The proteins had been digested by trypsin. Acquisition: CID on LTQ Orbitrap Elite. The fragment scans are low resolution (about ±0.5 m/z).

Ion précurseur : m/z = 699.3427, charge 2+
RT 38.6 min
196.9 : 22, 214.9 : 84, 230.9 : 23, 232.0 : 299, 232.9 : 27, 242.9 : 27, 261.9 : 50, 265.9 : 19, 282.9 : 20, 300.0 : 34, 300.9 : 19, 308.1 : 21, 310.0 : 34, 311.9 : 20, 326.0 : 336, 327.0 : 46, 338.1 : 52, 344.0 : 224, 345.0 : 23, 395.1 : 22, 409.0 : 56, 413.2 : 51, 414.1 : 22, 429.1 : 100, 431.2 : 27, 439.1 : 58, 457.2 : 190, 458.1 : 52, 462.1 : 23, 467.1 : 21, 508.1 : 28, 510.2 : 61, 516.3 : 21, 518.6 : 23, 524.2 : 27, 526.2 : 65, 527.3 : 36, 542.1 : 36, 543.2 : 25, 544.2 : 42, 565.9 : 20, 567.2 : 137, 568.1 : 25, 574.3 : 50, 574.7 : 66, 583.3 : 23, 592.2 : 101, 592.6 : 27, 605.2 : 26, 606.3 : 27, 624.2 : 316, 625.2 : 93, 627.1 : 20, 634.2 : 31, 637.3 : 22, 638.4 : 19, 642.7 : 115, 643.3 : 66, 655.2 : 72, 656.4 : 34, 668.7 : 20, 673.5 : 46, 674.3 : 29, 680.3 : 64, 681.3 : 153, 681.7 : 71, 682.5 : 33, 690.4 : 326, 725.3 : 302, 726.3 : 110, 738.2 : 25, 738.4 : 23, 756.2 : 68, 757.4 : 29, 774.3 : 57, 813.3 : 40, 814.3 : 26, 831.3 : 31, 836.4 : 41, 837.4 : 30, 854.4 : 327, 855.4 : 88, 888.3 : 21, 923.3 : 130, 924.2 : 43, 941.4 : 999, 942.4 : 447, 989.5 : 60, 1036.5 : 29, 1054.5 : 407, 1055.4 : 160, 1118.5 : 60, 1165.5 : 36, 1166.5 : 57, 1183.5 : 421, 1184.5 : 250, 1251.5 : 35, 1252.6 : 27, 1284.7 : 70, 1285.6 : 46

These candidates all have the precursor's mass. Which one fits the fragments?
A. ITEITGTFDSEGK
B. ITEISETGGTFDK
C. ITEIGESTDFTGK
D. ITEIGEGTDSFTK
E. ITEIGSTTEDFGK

ITEISETGGTFDK, choice B.

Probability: 0.99
Marked peaks: 409.0 is y3 +FDK, 510.2 is y4 +T, 567.2 is y5 +G, 624.2 is y6 +G, 725.3 is y7 +T, 854.4 is y8 +E, 941.4 is y9 +S, 1054.5 is y10 +I, 1183.5 is y11 +E, 592.2 is y11^2+, 642.7 is y12^2+ +T, 344.0 is b3 +ITE, 457.2 is b4 +I, 544.2 is b5 +S, 774.3 is b7 +ET, 831.3 is b8 +G, 888.3 is b9 +G, 989.5 is b10 +T, 1251.5 is b12 +FD, 606.3 is y6-H2O, 836.4 is y8-H2O, 923.3 is y9-H2O, 1036.5 is y10-H2O, 1165.5 is y11-H2O, 1166.5 is y11-NH3, 326.0 is b3-H2O, 439.1 is b4-H2O, 526.2 is b5-H2O, 655.2 is b6-H2O, 756.2 is b7-H2O, 813.3 is b8-H2O, 1118.5 is b11-H2O, 429.1 is a4, 516.3 is a5, 690.4 is parent-H2O^2+, 458.1 is b4 13C, 568.1 is y5 13C, 625.2 is y6 13C, 726.3 is y7 13C, 757.4 is b7-H2O 13C, 814.3 is b8-H2O 13C, 855.4 is y8 13C, 924.2 is y9-H2O 13C, 942.4 is y9 13C, 1055.4 is y10 13C, 1184.5 is y11 13C, 1252.6 is b12 13C